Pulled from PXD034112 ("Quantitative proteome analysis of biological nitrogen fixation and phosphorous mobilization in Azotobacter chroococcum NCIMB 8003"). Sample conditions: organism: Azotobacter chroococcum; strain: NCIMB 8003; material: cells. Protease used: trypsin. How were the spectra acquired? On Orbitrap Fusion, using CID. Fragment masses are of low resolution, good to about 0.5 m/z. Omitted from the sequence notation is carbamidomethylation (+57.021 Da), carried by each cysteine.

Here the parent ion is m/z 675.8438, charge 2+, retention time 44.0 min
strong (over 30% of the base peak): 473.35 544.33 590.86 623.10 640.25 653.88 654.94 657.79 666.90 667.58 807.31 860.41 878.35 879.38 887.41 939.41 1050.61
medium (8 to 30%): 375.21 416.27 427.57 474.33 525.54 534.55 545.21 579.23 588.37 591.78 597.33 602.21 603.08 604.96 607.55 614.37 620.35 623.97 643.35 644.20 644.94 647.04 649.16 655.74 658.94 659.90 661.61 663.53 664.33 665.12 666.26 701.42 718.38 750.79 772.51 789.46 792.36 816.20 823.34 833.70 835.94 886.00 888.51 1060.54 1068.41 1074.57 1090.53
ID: AAASYDEVAGLQR
Confidence in the match: 99%
Molecular formula: C57H91N17O21
Monoisotopic mass: 1349.6575 Da
Mass error: +11.5 ppm
Explained intensity: 40%
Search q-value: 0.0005
Measured neutral mass: 1349.673 Da
Residues the ladder does not order: A3-S4, L11-R13
Fragment ions: y4 = 473.35, y5 = 544.33, prec-H2O++ = 666.90, y8 = 887.41, y12++ = 640.25, b9 = 878.35, b8 = 807.31, b9-H2O = 860.41, b9 M+1 = 879.38, y9 = 1050.61, y8 M+1 = 888.51, y11++ = 604.96, y6 = 643.35, y3 = 416.27, y5 M+1 = 545.21, y4 M+1 = 474.33, y7 = 772.51, b6 = 579.23